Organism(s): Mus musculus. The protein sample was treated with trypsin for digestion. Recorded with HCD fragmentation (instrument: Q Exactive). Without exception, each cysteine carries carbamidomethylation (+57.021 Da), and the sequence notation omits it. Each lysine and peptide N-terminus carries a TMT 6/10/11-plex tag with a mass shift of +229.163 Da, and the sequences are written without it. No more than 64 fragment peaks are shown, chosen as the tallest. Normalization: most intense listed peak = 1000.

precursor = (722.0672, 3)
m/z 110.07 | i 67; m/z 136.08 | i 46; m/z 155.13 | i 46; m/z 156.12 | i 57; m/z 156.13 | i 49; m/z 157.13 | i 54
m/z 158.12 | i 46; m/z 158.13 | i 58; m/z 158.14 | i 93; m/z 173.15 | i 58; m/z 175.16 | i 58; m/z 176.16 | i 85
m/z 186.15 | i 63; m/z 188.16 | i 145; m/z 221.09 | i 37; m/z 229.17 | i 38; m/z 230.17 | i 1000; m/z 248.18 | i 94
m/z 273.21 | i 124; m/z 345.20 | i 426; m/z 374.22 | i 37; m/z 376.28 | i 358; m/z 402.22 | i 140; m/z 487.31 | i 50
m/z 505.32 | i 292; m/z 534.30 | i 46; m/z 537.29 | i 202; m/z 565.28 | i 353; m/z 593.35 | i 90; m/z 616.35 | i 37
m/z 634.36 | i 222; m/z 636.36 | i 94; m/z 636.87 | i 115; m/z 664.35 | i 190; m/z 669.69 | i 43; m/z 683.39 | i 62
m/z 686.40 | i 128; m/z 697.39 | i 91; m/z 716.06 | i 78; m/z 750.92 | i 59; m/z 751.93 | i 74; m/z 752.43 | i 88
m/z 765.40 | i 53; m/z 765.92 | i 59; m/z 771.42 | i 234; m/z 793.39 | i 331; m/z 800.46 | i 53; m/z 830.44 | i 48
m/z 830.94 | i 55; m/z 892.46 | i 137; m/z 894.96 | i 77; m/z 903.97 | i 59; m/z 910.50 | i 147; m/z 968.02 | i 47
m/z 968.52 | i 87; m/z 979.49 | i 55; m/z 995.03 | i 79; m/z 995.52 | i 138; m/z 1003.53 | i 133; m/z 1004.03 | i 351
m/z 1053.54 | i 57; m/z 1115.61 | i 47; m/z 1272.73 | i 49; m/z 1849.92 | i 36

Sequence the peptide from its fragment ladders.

The precursor ion (m/z 722.0672, charge 3+) has a neutral mass of 2163.180 Da.

y series | from C-terminus | start H2O + H+ (19.018):
y1 376.28: +357.26 = K(+229.16)
y2 505.32: +129.04 = E
y3 634.36: +129.04 = E
y4 771.42: +137.06 = H
y ion 1272.73: +501.31 = a gap (residues unknown)
Going from the last y ion to the whole peptide (MH+): 891.46 = a gap (residues unknown)

b series, N-terminal end first, starting from the mass of a proton (1.007):
b1 345.20: +344.19 = D with the terminal +229.16
b2 402.22: +57.02 = G
b3 565.28: +163.06 = Y
b4 664.35: +99.07 = V
b5 793.39: +129.04 = E
b6 892.46: +99.07 = V
b7 979.49: +87.03 = S

Given the precursor mass, the b ion at 979.49 and the y ion at 771.42 break bonds that are 414.28 apart: a gap that fits G + K(+229.16) (order open)

So far the sequence reads DGYVEVS{414.28}HEEK, with masses in place of the unread parts.

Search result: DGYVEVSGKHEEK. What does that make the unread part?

GK(tmt) weighs 414.279, for the gap of 414.28.
Its calculated mass is 2163.178 Da, and the precursor gives 2163.180.

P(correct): 0.99
Explained peaks:
230.17 intact tag
345.20 b1
376.28 y1
565.28 b3
793.39 b5
505.32 y2
771.42 y4
634.36 y3
537.29 a3
664.35 b4
910.50 y12++
402.22 b2
892.46 b6
686.40 y8++
636.87 y7++
636.36 a4
697.39 b9++
593.35 y6++
716.06 parent-H2O+++
894.96 b12++
110.07 H immonium
750.92 y9++
765.92 b10++
979.49 b7
830.94 b11++ M+1
765.40 a5
800.46 y10++
487.31 y2-H2O
1272.73 y7
830.44 b11++
136.08 Y immonium
374.22 a2
616.35 y3-H2O
221.09 internal GY